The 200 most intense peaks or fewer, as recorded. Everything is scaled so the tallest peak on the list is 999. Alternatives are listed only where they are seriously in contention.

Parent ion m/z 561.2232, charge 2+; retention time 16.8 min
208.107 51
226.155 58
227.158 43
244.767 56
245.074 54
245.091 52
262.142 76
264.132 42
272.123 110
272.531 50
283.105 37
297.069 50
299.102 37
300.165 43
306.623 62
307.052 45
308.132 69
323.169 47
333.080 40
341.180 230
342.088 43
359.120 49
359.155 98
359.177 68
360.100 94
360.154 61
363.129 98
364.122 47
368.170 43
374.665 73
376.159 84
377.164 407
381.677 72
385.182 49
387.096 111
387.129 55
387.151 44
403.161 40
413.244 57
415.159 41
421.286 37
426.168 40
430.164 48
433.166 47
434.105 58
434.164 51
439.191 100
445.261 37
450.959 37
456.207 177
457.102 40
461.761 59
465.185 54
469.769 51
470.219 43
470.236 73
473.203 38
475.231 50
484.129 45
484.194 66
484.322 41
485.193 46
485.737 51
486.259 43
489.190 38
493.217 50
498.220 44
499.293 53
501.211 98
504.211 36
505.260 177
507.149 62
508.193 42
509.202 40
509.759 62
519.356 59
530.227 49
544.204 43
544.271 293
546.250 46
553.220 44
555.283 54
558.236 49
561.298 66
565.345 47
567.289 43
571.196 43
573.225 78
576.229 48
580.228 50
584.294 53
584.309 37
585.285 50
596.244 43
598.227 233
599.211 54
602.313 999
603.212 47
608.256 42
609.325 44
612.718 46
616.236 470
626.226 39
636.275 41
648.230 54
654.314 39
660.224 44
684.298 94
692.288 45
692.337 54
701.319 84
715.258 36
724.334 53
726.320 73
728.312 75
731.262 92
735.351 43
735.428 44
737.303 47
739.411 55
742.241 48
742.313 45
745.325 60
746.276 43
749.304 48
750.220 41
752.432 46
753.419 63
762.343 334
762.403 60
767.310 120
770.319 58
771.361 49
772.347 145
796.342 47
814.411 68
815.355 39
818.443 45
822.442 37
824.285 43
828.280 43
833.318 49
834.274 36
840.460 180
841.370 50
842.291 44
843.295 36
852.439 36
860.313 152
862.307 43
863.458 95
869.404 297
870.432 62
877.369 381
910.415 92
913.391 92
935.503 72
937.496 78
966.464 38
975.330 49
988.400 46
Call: DEDC(cam)PKDDK, 99%
Modifications: carbamidomethylation on C4
Formula: C43H68N12O21S
Calculated monoisotopic mass: 1120.4343 Da
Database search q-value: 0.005
Neutral mass: 1120.432 Da
Order taken from the database: D1-E2
Ions assigned:
245.074,b2
262.142,y2
341.180,int(PKD)
342.088,b3-H2O
359.155,y3-H2O
360.100,b3
377.164,y3
381.677,y6^2
439.191,y7^2
456.207,int(PKDD)
501.211,int(DC(cam)PK)
505.260,y4
584.294,y5-H2O
585.285,y5-NH3
602.313,y5
745.325,y6-NH3
762.343,y6
842.291,b7-H2O
843.295,b7-H2O isotope
860.313,b7
877.369,y7
975.330,b8
988.400,y8-H2O

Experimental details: Digestion of the proteins employed trypsin. Data were collected on timsTOF Pro.